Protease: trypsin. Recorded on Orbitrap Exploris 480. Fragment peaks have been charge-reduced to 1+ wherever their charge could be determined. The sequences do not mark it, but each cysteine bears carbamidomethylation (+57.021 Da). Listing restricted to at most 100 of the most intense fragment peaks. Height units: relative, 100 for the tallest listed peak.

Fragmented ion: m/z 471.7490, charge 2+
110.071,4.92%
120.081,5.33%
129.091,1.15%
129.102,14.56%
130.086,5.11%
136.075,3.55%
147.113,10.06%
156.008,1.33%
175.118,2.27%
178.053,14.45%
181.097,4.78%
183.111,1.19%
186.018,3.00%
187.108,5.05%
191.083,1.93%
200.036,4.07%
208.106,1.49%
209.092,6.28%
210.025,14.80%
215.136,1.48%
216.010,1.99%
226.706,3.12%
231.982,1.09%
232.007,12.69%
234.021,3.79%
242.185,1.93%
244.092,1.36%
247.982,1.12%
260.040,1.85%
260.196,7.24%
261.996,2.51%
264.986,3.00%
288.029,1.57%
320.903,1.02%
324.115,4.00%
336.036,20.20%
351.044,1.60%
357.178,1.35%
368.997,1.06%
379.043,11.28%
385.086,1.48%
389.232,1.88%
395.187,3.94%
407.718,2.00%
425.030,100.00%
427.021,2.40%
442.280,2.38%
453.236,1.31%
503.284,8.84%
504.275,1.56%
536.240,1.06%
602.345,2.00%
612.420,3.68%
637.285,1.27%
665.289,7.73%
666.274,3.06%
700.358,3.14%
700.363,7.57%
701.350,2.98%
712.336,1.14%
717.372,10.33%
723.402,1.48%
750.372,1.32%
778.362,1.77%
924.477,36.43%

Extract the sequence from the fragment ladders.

The precursor, m/z 471.7490 with charge state 2+, has neutral mass 941.483 Da.

With water plus a proton (19.018) as the starting point, the y ladder from the C-terminus reads:
y1 147.113: +128.095 = K
y2 260.196: +113.083 = L/I
y3 389.232: +129.036 = E
y4 503.284: +114.052 = N
y5 602.345: +99.061 = V
y6 717.372: +115.027 = D
The gap from the last y ion to the whole peptide (MH+) is 225.12, which corresponds to maybe P + Q; order not shown

Sequence with mass gaps: {225.12}DVNELK. I and L are not distinguished.

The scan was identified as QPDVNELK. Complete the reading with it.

- QP: calculated 225.111, observed 225.12
Total: 941.482 Da calculated, 941.483 Da from the precursor.

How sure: 0.99
Annotated peaks: y1-H2O at 129.102, y6 at 717.372, y1 at 147.113, y4 at 503.284, b6-H2O at 665.289, y2 at 260.196, b2-NH3 at 209.092, y1-NH3 at 130.086, b3-NH3 at 324.115, y6-NH3 at 700.358, b6-NH3 at 666.274, y7²⁺ at 407.718, y5 at 602.345, y2-H2O at 242.185, y3 at 389.232, b7-H2O at 778.362, b2-H2O at 208.106, b5-H2O at 536.240